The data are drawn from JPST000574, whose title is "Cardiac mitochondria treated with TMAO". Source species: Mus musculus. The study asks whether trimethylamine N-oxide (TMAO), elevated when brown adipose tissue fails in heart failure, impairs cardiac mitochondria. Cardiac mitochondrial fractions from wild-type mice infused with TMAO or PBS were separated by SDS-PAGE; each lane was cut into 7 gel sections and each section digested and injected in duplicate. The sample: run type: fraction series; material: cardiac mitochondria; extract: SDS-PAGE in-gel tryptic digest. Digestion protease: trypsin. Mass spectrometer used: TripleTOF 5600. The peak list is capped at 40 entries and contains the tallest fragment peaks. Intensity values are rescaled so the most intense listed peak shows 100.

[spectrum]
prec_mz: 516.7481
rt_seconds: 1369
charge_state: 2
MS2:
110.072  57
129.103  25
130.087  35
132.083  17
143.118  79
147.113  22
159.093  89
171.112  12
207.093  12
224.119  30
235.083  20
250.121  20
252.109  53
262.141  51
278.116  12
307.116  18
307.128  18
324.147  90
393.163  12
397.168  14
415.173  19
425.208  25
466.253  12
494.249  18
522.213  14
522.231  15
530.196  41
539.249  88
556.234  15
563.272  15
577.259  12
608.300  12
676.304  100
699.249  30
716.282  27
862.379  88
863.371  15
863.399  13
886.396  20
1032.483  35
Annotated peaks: 147.113 = y_1 | 262.141 = y_2 | 425.208 = y_3 | 539.249 = y_4 | 676.304 = y_5 | 862.379 = y_6 | 171.112 = b_2 | 494.249 = b_4 | 608.300 = b_5 | 886.396 = b_7 | 129.103 = y_1-H2O | 130.087 = y_1-NH3 | 522.213 = y_4-NH3 | 143.118 = a_2 | 466.253 = a_4 | 250.121 = NY-CO internal | 252.109 = HN internal | 278.116 = NY internal | 324.147 = WH internal | 415.173 = HNY internal | 530.196 = HNYD internal | 110.072 = imm H | 159.093 = imm W
ID: GIWHNYDK, confident
Calculated monoisotopic mass: 1031.4825 Da; Precursor mass error: -0.8 ppm; Backbone bonds with an ion: 6 of 7; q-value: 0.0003; Source protein: Creatine kinase S-type, mitochondrial (Ckmt2, Q6P8J7); Precursor neutral mass: 1031.482 Da; Order not fixed by the main ion series: G1-I2